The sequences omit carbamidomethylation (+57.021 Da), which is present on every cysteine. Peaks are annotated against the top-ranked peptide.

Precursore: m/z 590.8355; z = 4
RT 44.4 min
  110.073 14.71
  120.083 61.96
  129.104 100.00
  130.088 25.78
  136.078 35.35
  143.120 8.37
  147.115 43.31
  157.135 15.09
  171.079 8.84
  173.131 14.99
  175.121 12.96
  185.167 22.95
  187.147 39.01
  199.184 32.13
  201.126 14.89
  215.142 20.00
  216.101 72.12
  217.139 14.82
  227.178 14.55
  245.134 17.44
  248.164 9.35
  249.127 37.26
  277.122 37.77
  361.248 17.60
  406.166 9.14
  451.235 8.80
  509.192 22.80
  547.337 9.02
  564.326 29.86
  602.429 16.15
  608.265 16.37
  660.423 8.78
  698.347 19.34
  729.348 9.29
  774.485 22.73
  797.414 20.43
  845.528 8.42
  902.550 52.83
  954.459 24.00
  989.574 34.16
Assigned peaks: 129.104 [y1-H2O], 130.088 [y1-NH3], 147.115 [y1], 216.101 [b2], 248.164 [y2], 361.248 [y3], 602.429 [y5], 774.485 [y7], 845.528 [y8], 902.550 [y9], 989.574 [y10]
Candidate: TNLGPKGTMKMLVSGAGDIKLTK, 90%
Modifications: none
Molecular formula: C102H182N28O31S2
Theoretical neutral mass: 2359.2967 Da
Mass error: +6.8 ppm
Residues the ladder does not order: T1-N2, L3-V13, G17-D18, I19-K20

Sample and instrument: Sample origin: Homo sapiens. Proteins were cut into peptides with trypsin. Fragmented using HCD.